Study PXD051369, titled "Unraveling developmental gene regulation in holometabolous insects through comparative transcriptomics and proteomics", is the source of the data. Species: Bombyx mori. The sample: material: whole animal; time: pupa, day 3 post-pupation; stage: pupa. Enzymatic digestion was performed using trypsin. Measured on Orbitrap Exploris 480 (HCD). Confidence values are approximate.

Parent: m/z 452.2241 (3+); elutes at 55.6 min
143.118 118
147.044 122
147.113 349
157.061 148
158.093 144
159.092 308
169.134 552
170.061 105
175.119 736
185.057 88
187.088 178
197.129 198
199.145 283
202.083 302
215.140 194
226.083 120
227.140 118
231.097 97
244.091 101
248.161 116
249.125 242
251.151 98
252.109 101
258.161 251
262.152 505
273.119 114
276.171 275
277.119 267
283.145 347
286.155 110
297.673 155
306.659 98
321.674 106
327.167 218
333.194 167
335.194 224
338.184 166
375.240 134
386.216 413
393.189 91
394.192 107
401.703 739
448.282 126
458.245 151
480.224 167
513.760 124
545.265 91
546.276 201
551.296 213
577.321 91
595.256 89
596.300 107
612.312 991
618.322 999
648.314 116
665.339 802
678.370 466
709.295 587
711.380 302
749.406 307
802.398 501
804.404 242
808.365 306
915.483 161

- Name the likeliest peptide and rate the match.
  YFEIHNNVYR, 0.99

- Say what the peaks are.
  175.119 = y1, 338.184 = y2, 551.296 = y4, 665.339 = y5, 802.398 = y6, 401.703 = y6++, 915.483 = y7, 458.245 = y7++, 596.300 = y9++, 158.093 = y1-NH3, 648.314 = y5-NH3, 393.189 = y6-NH3++, 513.760 = y8-H2O++, 283.145 = a2

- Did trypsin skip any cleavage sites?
  No missed cleavages.

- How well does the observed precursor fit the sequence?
  The calculated value is m/z 452.2228, and the resulting error is +2.9 ppm.

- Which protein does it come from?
  Methionine--tRNA ligase, cytoplasmic (BmMRS, A0A0D6A6H2), residues 328 to 337; number of other genes with the same peptide: 1.

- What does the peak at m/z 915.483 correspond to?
  Assignment for m/z 915.483: y7, i.e. the last 7 residues (IHNNVYR), charge 1+.